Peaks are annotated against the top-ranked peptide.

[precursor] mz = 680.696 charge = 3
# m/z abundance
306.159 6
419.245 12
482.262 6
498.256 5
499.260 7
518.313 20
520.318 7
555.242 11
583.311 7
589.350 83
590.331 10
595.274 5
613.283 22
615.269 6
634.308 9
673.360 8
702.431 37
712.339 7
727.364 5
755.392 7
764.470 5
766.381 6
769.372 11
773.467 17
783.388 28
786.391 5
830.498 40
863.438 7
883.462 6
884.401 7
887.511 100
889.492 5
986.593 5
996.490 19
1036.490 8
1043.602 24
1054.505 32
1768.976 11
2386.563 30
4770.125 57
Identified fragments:
* 887.511 = y9
* 589.350 = y5
* 830.498 = y8
* 702.431 = y6
* 1054.505 = b11
* 1043.602 = y11
* 613.283 = PITADD internal
* 518.313 = y4
* 773.467 = y7
* 419.245 = y3
* 1768.976 = y18
* 769.372 = b8
* 1036.490 = b11-H2O
* 583.311 = b6
* 884.401 = b9
* 482.262 = b5
* 306.159 = y2
* 986.593 = y10
* 498.256 = PITAD internal
Peptide: DGVPITADDLGVGGALAVLMR
Conf.: 99%
PTMs: none | Elemental formula: C88H150N24O29S | Monoisotopic mass: 2039.0721 Da | Order taken from the database: D1-V3, P4-I5, A7-D8, M20-R21

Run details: In terms of species, the sample is from Adineta vaga. Recorded for this sample: material: whole animal soluble protein extract. The proteins were cleaved with trypsin. Instrument used: timsTOF Pro.